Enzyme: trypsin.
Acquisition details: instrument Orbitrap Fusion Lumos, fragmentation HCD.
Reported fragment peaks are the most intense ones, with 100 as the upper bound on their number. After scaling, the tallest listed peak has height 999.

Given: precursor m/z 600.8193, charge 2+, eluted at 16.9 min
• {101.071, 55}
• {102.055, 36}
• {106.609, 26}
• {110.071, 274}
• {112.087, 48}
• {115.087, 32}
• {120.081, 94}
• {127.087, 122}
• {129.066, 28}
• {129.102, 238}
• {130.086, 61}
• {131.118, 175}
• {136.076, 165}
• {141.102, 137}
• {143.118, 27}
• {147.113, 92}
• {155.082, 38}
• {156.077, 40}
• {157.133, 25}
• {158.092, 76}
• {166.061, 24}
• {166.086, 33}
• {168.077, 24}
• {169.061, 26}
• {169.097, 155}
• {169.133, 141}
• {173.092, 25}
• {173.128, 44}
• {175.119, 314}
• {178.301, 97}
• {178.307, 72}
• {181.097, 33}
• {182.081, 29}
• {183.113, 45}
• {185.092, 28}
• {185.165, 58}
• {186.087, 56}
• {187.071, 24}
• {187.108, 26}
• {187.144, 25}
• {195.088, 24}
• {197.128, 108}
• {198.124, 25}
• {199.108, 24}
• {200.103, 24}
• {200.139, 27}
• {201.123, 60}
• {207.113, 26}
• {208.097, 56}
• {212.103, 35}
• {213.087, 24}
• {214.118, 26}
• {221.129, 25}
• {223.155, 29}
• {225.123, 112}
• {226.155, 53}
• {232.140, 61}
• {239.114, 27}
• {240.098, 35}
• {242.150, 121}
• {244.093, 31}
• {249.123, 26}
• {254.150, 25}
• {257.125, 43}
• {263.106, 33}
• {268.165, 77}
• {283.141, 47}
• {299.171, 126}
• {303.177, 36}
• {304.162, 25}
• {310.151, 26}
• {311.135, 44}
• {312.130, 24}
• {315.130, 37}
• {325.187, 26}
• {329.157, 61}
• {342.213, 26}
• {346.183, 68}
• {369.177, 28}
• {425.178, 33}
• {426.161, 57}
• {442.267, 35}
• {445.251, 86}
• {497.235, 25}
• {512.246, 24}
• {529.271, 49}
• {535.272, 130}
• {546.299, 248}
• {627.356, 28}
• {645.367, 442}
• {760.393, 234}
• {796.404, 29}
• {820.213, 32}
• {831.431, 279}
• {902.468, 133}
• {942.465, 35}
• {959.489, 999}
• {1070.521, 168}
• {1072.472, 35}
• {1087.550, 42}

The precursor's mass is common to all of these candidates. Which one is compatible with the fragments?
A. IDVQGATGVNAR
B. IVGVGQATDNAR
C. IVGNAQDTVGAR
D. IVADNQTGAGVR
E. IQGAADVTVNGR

The answer is E.

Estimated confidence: high, 99%
Fragment annotation: y(1) = 175.119; y(2) = 232.140; y(3) = 346.183; y(4) = 445.251; y(5) = 546.299; y(6) = 645.367; y(7) = 760.393; y(8) = 831.431; y(9) = 902.468; y(10) = 959.489; y(11) = 1087.550; b(2) = 242.150; b(3) = 299.171; y(1)-NH3 = 158.092; y(3)-NH3 = 329.157; y(5)-NH3 = 529.271; y(6)-H2O = 627.356; y(10)-NH3 = 942.465; y(11)-NH3 = 1070.521; y(11)-H2O++ = 535.272; b(2)-NH3 = 225.123; internal GA = 129.066; internal VT-CO = 173.128; internal VT-H2O = 183.113; internal QG = 186.087; internal AD = 187.071; internal GAA = 200.103; internal VT = 201.123; internal VN = 214.118; internal QGA = 257.125; internal GAAD = 315.130; immonium Q = 101.071; immonium R-NH3 = 112.087